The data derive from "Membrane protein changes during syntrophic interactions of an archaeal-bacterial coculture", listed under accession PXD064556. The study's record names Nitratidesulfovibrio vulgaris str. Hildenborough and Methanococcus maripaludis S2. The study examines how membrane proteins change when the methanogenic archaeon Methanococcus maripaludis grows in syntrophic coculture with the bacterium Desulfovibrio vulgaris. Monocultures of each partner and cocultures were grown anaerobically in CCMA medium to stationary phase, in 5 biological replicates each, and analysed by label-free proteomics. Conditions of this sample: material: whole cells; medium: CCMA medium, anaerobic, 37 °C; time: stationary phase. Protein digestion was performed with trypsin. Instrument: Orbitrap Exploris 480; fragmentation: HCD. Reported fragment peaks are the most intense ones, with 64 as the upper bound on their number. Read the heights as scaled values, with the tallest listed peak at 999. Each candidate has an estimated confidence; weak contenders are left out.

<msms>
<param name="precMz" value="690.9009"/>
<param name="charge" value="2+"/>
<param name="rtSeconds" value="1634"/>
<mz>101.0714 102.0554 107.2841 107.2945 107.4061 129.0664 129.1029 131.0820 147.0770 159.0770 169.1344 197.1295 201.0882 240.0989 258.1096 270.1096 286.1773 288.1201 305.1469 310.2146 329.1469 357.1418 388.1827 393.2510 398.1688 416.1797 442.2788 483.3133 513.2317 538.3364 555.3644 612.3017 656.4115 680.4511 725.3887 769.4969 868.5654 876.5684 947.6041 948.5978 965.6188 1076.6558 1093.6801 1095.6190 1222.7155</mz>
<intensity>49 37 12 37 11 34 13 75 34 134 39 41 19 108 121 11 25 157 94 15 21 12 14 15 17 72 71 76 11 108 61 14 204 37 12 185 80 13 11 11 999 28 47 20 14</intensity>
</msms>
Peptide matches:
#1 SAEQPVLTIRPVA (0.99)
Theoretical neutral mass: 1379.7773 Da | Intensity explained: 91% | Source protein: Universal stress protein (DVU_1030, Q72D99) | Residues the ladder does not order: S1-A2, P11-A13
Marked peaks: immonium Q 101.0714; immonium E 102.0554; a_2+ 131.0820; b_2+ 159.0770; int PV-CO 169.1344; int PV 197.1295; int AE 201.0882; int EQ-H2O 240.0989; int EQ 258.1096; b_3-H2O+ 270.1096; y_3+ 286.1773; b_3+ 288.1201; int PVL 310.2146; int AEQ 329.1469; a_4+ 388.1827; b_4-H2O+ 398.1688; b_4+ 416.1797; y_4+ 442.2788; y_9++ 483.3133; b_5+ 513.2317; y_5-NH3+ 538.3364; y_5+ 555.3644; b_6+ 612.3017; y_6+ 656.4115; int PVLTIR 680.4511; b_7+ 725.3887; y_7+ 769.4969; y_8+ 868.5654; y_9-H2O+ 947.6041; y_9-NH3+ 948.5978; y_9+ 965.6188; y_10-NH3+ 1076.6558; y_10+ 1093.6801; b_10+ 1095.6190; y_11+ 1222.7155